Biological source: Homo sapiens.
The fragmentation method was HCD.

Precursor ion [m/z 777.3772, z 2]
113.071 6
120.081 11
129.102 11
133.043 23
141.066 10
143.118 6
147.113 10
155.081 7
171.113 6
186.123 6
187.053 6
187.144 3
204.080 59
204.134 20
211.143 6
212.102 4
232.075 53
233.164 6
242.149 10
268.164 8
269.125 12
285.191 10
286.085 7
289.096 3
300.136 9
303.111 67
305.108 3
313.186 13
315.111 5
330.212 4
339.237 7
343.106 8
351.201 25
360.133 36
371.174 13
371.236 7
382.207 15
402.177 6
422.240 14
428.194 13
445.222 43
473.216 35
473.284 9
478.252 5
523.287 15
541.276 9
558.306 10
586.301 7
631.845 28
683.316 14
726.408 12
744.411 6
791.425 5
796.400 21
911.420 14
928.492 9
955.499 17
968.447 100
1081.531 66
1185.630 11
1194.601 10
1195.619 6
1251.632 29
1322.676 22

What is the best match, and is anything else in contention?
C[+57.0215]AAGLIGDLC[+57.0215]TAFGK
Certainty: 0.99

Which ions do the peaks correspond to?
y1 (147.113), y2 (204.134), y3 (351.201), y4 (422.240), y5 (523.287), y6 (683.316), y7 (796.400), y8 (911.420), y9 (968.447), y10 (1081.531), y12 (1251.632), y13 (1322.676), b2 (232.075), b3 (303.111), b4 (360.133), b5 (473.216), b6 (586.301), y1-H2O (129.102), y2-H2O (186.123), a1 (133.043), a2 (204.080), a5 (445.222), a6 (558.306), internal GL-CO (143.118), internal GL (171.113), internal AGL (242.149), internal AAGL (313.186), imm(F) (120.081)

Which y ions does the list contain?
y1, y2, y3, y4, y5, y6, y7, y8, y9, y10, y12 and y13.

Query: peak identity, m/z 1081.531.
That's y10 at m/z 1081.531, in other words the last 10 residues (IGDLCTAFGK), charge 1+.

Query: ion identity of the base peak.
m/z 968.447 is due to y9, that is, the last 9 residues (GDLCTAFGK), charge 1+.